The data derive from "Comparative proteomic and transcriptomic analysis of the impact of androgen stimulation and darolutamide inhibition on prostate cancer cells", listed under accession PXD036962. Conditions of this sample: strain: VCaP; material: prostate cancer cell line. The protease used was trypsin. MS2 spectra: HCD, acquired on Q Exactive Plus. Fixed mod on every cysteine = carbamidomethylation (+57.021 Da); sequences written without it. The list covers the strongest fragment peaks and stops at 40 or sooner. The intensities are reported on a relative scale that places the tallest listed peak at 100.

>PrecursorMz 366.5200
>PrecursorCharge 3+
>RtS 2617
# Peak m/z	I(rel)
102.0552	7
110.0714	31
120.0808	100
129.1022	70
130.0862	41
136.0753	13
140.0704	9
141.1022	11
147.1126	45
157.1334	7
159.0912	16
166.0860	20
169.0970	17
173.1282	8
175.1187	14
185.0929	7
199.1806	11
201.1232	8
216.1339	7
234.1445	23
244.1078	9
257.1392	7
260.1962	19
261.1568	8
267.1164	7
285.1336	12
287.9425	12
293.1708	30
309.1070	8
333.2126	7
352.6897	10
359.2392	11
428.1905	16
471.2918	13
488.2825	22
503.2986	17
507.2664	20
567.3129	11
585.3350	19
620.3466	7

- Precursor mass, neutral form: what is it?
  1096.538 Da, obtained as 3 × (m/z − 1.00728).

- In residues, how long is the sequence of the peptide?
  A total of 9 residues.

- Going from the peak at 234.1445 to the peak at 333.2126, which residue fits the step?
  A gap of 99.0681 fits valine (V), residue mass 99.0684.

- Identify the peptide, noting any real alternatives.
  VM(ox)FHSFVSK
Probability correct: 99%

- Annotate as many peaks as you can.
  110.07 = immonium H | 120.08 = immonium F | 129.10 = y1-H2O | 130.09 = y1-NH3 | 147.11 = y1 | 216.13 = y2-H2O | 234.14 = y2 | 333.21 = y3 | 352.69 = y6++ | 567.31 = y5

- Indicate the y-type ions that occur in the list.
  y1, y2, y3, y5 and y6.